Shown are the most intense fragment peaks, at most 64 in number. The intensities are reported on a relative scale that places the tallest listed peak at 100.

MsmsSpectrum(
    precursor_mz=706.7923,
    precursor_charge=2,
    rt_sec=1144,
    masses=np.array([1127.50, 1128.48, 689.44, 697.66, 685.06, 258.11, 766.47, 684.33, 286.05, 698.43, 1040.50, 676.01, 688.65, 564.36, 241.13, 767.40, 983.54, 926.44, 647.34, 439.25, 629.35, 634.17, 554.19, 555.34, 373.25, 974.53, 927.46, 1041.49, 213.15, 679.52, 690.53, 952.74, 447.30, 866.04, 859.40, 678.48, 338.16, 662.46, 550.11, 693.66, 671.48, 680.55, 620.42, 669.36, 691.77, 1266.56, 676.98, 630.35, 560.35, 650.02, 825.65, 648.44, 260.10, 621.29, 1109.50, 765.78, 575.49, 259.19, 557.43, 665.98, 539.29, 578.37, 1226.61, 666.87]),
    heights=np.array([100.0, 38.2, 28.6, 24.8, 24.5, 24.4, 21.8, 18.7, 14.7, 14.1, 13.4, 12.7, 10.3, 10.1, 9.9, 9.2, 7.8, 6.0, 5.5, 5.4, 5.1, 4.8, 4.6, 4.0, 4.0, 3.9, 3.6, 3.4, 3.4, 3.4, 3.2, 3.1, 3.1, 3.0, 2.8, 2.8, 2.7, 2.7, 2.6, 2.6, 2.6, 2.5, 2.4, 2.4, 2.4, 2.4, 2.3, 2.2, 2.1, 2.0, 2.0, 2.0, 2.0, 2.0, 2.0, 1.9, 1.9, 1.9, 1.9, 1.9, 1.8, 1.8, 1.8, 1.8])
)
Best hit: WVSGGC[Carbamidomethyl]PDDYEK
Certainty: 99%
Chemical formula: C61H85N15O22S; Precursor mass error: -1.0 ppm; Share of listed intensity explained: 61%; Bonds covered: 9 of 11; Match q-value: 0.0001; Protein: Uncharacterized protein (Tb05.3C6.60, Q582F0); Residues: 499-510; Taxon: Trypanosoma brucei; Precursor neutral mass: 1411.570 Da; Order not fixed by the main ion series: W1-V2, Y10-E11
Fragment ions:
m/z 439.25: y3
m/z 554.19: y4
m/z 669.36: y5
m/z 766.47: y6
m/z 926.44: y7
m/z 983.54: y8
m/z 1040.50: y9
m/z 1127.50: y10
m/z 564.36: y10²⁺
m/z 286.05: b2
m/z 373.25: b3
m/z 647.34: b6
m/z 859.40: b8
m/z 974.53: b9
m/z 1266.56: b11
m/z 629.35: b6-H2O
m/z 258.11: a2 or y2-H2O
m/z 697.66: prec-H2O²⁺
m/z 630.35: b6-H2O 13C
m/z 648.44: b6 13C
m/z 767.40: y6 13C
m/z 927.46: y7 13C
m/z 1041.49: y9 13C
m/z 1128.48: y10 13C

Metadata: The sample material stems from Trypanosoma brucei brucei TREU927. Reduction (TCEP), alkylation (iodoacetamide), Lys-C and trypsin digestion, Sep-Pak tC18 cleanup; LC-MS/MS on LTQ Orbitrap Elite, 120,000 resolution MS1, ion trap fragmentation. The proteins had been digested by trypsin. Instrument = LTQ Orbitrap Elite. Fragment m/z values are accurate only to about 0.5.